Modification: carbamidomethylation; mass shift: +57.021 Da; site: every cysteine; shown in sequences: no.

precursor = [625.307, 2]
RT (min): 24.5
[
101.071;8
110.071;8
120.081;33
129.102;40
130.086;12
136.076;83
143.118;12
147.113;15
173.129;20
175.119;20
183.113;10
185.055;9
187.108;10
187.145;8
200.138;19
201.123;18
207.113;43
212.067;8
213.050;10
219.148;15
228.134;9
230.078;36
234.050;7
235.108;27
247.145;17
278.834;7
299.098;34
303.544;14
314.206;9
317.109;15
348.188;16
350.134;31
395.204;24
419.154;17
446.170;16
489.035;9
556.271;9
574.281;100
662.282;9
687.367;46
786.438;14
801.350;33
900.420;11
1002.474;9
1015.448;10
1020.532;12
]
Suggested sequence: DNSFVLPENSK
How sure: confident
Mods: none
Formula: C54H84N14O20
Backbone bonds with an ion: 7 of 10
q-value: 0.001
Protein match: SEC63 domain-containing protein (H312_02576, A0A059EZ59)
Residues: 240-250
Organism: Anncaliia algerae
Neutral mass: 1248.599 Da
Ion assignments:
- y1+, 147.113
- y3+, 348.188
- y5+, 574.281
- y6+, 687.367
- y7+, 786.438
- y9+, 1020.532
- b2+, 230.078
- b3+, 317.109
- y1-H2O+, 129.102
- y1-NH3+, 130.086
- y5-H2O+, 556.271
- b2-H2O+, 212.067
- b2-NH3+, 213.050
- b3-H2O+, 299.098
- b4-H2O+, 446.170
- Imm-F, 120.081

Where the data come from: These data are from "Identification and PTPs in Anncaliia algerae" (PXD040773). Sample from Anncaliia algerae. Sample conditions: material: purified polar tubes from germinated spores; extract: 2.5% SDS extract. The sample was digested using trypsin. Instrument and fragmentation method: Q Exactive HF, HCD.